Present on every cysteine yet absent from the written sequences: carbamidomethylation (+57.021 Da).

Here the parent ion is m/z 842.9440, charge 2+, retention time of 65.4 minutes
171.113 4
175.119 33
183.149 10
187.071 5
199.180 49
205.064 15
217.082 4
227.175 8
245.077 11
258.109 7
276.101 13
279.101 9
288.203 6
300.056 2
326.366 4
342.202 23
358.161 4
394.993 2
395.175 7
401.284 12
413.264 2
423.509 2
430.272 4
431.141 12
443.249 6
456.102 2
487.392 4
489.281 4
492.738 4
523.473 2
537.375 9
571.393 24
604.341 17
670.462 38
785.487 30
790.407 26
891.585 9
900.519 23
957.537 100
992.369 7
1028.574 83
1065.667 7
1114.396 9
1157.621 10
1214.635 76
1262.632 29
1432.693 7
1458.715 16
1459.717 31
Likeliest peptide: LLDEGQ[Deamidated]AGDN[Deamidated]VGLLLR
Chance of being right: 0.50
Lower-ranked matches: ILDEGQ[Deamidated]AGDN[Deamidated]VGLLLR (confidence 0.50)
Ions assigned, assuming the first: {"y1": 175.119, "y2": 288.203, "y3": 401.284, "y5": 571.393, "y6": 670.462, "y7": 785.487, "y8": 900.519, "y9": 957.537, "y10": 1028.574, "y11": 1157.621, "y12": 1214.635, "y14": 1458.715, "b2": 227.175, "b3": 342.202, "a2": 199.180, "internal GL": 171.113, "internal EG": 187.071, "internal DE-CO": 217.082, "internal DE": 245.077, "internal GQ[Deamidated]A": 258.109, "internal LDE": 358.161, "internal DEGQ[Deamidated]": 431.141}

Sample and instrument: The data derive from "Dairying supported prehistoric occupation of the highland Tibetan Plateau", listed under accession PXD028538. For digestion, trypsin was used. Spectra from Q Exactive.